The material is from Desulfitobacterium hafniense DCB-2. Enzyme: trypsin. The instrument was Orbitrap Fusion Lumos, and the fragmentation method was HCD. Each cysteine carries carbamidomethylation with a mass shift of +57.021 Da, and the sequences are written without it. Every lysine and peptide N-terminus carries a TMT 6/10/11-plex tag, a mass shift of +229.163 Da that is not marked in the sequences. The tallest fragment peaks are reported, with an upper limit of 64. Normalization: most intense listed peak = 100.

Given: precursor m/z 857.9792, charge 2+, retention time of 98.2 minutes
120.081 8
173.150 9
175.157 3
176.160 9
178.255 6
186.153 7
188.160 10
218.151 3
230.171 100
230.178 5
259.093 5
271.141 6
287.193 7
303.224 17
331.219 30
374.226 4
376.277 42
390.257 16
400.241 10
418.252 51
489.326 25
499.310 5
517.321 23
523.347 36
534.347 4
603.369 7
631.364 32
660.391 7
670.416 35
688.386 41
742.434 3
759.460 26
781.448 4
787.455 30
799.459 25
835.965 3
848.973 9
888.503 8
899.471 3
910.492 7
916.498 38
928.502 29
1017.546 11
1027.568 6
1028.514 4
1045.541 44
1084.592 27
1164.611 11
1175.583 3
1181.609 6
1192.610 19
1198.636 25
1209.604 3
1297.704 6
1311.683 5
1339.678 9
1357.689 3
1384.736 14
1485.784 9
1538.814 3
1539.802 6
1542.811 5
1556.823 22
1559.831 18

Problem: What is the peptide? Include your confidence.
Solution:
  TSVNGVEEFFK (confidence 99%)

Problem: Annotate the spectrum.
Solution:
- F immonium, 120.081
- intact tag, 230.171
- int EE, 259.093
- int VNG, 271.141
- a1, 303.224
- b1, 331.219
- y1, 376.277
- a2, 390.257
- b2-H2O, 400.241
- b2, 418.252
- a3, 489.326
- b3-H2O, 499.310
- b3, 517.321
- y2, 523.347
- a4, 603.369
- b4, 631.364
- a5, 660.391
- y3, 670.416
- b5, 688.386
- a6, 759.460
- y4-H2O, 781.448
- b6, 787.455
- y4, 799.459
- p-H2O++, 848.973
- a7, 888.503
- b7-NH3, 899.471
- y5-H2O, 910.492
- b7, 916.498
- y5, 928.502
- a8, 1017.546
- y6, 1027.568
- b8-NH3, 1028.514
- b8, 1045.541
- y7, 1084.592
- a9, 1164.611
- b9-NH3, 1175.583
- y8-NH3, 1181.609
- b9, 1192.610
- y8, 1198.636
- y9, 1297.704
- a10, 1311.683
- b10, 1339.678
- y10, 1384.736

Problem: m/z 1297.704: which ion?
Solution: m/z: 1297.704 | Ion: y9 | Description: the last 9 residues (VNGVEEFFK), charge 1+

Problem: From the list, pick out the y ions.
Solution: y1, y2, y3, y4, y5, y6, y7, y8, y9 and y10.